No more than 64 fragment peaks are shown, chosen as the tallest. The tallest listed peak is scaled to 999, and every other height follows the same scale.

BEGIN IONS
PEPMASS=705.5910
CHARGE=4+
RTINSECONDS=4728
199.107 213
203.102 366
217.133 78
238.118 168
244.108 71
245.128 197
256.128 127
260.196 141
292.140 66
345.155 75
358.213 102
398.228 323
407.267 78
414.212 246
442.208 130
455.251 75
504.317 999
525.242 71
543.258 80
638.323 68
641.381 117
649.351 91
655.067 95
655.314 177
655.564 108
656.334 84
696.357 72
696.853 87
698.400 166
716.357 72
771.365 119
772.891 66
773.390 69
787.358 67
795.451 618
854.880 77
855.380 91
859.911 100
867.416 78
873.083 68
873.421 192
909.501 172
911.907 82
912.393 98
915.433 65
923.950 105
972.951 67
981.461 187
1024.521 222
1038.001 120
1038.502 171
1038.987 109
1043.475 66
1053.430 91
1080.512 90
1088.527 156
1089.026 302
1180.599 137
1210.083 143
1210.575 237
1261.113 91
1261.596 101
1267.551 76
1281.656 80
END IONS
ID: no confident match
Neutral mass: 2818.335 Da

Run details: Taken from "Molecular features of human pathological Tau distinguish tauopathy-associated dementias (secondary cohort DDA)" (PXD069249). The sample originates from Homo sapiens. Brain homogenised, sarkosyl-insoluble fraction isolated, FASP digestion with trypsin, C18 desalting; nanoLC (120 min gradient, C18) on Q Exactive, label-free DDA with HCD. Sample conditions: material: brain tissue, Brodmann area 39; extract: sarkosyl-insoluble fraction; clinical group: Pick's disease. The peptides result from digestion with trypsin. Peptides were fragmented with HCD and the spectra were recorded on Q Exactive HF.